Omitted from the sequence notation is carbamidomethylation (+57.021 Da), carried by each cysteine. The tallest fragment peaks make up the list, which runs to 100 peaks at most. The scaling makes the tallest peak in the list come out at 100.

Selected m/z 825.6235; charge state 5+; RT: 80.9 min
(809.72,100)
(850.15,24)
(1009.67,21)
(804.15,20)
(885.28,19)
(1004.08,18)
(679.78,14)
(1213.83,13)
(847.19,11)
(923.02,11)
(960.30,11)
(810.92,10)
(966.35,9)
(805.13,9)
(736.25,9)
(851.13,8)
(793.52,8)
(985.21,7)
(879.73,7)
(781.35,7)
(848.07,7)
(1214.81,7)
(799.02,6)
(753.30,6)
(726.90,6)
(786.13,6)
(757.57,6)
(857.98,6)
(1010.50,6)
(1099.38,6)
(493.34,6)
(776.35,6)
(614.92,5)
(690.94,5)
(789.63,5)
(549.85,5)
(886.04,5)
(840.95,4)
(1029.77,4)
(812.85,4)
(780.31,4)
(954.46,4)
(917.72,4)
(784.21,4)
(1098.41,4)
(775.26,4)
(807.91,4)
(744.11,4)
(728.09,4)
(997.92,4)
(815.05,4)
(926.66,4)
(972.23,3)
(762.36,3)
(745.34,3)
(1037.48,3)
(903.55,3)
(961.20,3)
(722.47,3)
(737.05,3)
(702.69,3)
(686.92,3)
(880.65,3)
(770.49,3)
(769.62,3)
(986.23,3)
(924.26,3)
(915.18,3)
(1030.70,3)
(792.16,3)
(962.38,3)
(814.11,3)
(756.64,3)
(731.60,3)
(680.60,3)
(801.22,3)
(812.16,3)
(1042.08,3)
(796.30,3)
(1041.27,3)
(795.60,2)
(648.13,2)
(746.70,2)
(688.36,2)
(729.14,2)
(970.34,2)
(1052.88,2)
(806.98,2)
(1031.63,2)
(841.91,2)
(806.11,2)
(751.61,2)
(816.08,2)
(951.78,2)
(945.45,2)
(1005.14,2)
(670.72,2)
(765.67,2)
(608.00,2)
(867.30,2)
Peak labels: 1213.83 y(21)^2+, 809.72 y(21)^3+, 847.19 y(22)^3+, 885.28 y(23)^3+, 923.02 y(24)^3+, 1009.67 y(26)^3+, 1098.41 b(10), 679.78 b(12)^2+, 736.25 b(13)^2+, 850.15 b(15)^2+
Top candidate: HLEGM[Oxidation]SDQAIMELNLPTGIPIVYELDQNLKPTKPM[Oxidation]R
Reliability: 0.80
Other contenders: HLEGMSDQAIM[Oxidation]ELNLPTGIPIVYELDQNLKPTKPM[Oxidation]R (prob. 0.10)
Positional isomers that this scan does not fully resolve.
Neutral mass: 4123.081 Da

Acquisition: The protease used was trypsin. Which fragmentation method? CID. Fragment masses are of low resolution, good to about 0.5 m/z.